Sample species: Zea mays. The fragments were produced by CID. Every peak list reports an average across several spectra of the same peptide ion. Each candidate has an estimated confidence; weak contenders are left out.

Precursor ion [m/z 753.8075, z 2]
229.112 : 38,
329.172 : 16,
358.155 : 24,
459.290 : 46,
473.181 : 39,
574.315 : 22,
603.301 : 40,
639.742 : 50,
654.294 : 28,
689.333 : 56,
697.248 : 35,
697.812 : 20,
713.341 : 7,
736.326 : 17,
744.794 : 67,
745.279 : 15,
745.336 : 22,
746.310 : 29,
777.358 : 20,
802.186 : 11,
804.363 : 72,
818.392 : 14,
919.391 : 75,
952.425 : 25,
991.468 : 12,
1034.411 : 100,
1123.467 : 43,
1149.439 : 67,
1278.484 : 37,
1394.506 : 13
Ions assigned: 1034.411 y_9, 919.391 y_8, 804.363 y_7, 1149.439 y_10, 744.794 p-H2O++, 689.333 y_6, 639.742 y_11++, 459.290 y_4, 473.181 b_4, 229.112 b_2, 1278.484 y_11, 697.248 y_12++, 358.155 b_3, 574.315 y_5, 329.172 y_3-NH3, 745.279 p-NH3++
First choice: LDEDDDDDDLQAK
Est. probability: 0.99
Chemical formula: C59H91N15O31; Calculated monoisotopic mass: 1505.6005 Da; Matched intensity: 72%; Backbone bonds with an ion: 9 of 12; Order not shown by the fragments: L10-K13